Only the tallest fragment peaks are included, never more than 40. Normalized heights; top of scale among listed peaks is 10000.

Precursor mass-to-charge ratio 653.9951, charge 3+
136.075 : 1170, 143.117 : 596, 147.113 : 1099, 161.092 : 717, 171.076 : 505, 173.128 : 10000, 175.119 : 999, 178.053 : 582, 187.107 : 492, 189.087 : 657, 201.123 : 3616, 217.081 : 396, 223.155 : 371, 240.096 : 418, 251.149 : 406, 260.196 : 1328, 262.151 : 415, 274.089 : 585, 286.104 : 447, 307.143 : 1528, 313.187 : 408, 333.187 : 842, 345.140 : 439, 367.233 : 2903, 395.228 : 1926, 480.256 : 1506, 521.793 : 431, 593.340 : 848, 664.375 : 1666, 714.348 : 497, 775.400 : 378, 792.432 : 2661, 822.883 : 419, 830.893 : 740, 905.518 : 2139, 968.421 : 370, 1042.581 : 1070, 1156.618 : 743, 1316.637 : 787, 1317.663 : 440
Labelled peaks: 173.128 a2, 201.123 b2, 792.432 y7, 905.518 y8, 664.375 y6, 480.256 y4, 1042.581 y9, 175.119 y1, 593.340 y5, 333.187 y3, 1156.618 y10, 830.893 y14²⁺, 189.087 SE-CO internal, 714.348 y12-NH3²⁺, 187.107 VS internal, 345.140 SEQ internal, 521.793 y9²⁺, 262.151 y2, 313.187 LQA internal, 251.149 HL internal, 217.081 SE internal, 775.400 y7-NH3, 223.155 HL-CO internal
Call: TVVSEQC[+57.0215]NHLQAIFASR
Reliability: confident, 99%
Runners-up: nothing close
Modifications: carbamidomethylation on C7
Molecular formula: C83H134N26O27S
Explained intensity: 67%
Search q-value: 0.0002
From protein: Glypican-4 (Gpc4, P51655)
Species: Mus musculus

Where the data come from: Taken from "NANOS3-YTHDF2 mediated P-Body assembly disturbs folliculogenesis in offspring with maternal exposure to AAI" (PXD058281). The sample originates from Mus musculus. Sample conditions: extract: DDX6 immunoprecipitation. Peptides were produced with trypsin as the protease. The spectra come from Q Exactive HF, and fragmentation was by HCD.